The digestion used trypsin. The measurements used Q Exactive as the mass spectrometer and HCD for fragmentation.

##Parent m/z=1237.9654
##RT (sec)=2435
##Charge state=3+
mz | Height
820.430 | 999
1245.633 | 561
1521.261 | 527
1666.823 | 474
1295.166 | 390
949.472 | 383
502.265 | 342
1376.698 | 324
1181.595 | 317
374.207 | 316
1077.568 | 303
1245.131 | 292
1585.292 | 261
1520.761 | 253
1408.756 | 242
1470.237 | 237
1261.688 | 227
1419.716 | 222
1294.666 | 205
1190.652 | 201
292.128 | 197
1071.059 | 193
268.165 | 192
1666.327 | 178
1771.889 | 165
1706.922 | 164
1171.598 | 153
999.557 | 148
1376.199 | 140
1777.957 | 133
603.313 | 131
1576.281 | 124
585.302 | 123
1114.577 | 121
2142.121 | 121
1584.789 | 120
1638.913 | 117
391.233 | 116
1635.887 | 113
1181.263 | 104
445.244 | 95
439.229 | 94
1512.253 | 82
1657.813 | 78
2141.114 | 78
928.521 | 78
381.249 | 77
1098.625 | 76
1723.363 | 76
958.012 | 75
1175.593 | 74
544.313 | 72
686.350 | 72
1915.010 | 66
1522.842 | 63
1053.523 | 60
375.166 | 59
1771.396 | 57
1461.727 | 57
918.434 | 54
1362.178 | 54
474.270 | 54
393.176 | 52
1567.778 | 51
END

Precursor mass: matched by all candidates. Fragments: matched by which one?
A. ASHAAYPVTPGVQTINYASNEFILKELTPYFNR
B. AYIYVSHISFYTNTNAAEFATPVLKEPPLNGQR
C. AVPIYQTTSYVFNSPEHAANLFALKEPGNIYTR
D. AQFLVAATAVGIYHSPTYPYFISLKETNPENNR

Result: C, AVPIYQTTSYVFNSPEHAANLFALKEPGNIYTR. Ion matches (b and y): 0 for A, 1 for B, 28 for C and 0 for D.

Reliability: 0.99
Ions assigned: 268.17 = b3, 292.13 = internal YQ, 374.21 = internal PIY, 375.17 = internal YQT-H2O, 381.25 = b4, 393.18 = internal YQT, 439.23 = y3, 502.27 = internal PIYQ, 544.31 = b5, 603.31 = internal PIYQT, 820.43 = y7, 949.47 = y8, 958.01 = y17(2+), 1071.06 = y19(2+), 1077.57 = y9, 1114.58 = y20(2+), 1171.60 = y21(2+), 1181.26 = y31(3+), 1181.60 = y31(3+) M+1, 1190.65 = y10, 1245.13 = y22(2+), 1245.63 = y22(2+) M+1, 1261.69 = y11, 1294.67 = y23(2+), 1295.17 = y23(2+) M+1, 1376.20 = y24(2+), 1376.70 = y24(2+) M+1, 1408.76 = y12, 1419.72 = y25(2+), 1461.73 = y26-NH3(2+), 1470.24 = y26(2+), 1512.25 = y27-NH3(2+), 1520.76 = y27(2+), 1521.26 = y27(2+) M+1, 1576.28 = y28-NH3(2+), 1584.79 = y28(2+), 1585.29 = y28(2+) M+1, 1635.89 = y14, 1657.81 = y29-NH3(2+), 1666.33 = y29(2+), 1666.82 = y29(2+) M+1, 1706.92 = y15, 1771.40 = y31(2+), 1771.89 = y31(2+) M+1, 1777.96 = y16, 1915.01 = y17, 2141.11 = y19, 2142.12 = y19 M+1